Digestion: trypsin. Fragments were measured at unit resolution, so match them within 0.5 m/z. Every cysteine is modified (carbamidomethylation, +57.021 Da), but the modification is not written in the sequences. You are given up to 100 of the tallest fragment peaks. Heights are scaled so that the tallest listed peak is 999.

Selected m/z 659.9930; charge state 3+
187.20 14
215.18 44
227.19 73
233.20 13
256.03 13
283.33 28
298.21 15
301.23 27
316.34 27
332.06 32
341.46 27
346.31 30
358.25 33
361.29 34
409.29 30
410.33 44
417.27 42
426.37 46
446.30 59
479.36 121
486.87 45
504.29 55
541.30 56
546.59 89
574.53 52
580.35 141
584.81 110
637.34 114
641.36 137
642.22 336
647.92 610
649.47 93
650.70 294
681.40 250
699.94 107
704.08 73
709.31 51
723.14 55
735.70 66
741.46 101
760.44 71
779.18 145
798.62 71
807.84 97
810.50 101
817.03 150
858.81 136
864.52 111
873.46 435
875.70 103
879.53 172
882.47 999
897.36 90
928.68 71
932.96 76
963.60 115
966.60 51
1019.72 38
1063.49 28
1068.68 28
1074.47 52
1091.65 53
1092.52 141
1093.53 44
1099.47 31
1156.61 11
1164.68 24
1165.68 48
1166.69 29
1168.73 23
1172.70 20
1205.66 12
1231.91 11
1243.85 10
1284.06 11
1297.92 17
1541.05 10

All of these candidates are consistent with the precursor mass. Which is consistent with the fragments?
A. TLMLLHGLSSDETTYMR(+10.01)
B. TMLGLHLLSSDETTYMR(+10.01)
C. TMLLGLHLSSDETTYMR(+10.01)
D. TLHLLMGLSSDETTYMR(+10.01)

Option A. b and y ions matched to peaks: 22 for A, 19 for B, 20 for C and 19 for D.

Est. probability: 98%
Peak labels: y15++ at 882.47; y15-H2O++ at 873.46; y5 at 681.40; b8 at 879.53; y14++ at 817.03; y4 at 580.35; y3 at 479.36; b11++ at 584.81; b13++ at 699.94; y6 at 810.50; b14-H2O++ at 741.46; b12++ at 649.47; b16++ at 897.36; y12++ at 704.08; y13++ at 760.44; y9-H2O++ at 541.30; b9 at 966.60; b2 at 215.18; y9 at 1099.47; b3 at 346.31; y2 at 316.34; y5++ at 341.46; b11 at 1168.73; y2-H2O at 298.21; a2 at 187.20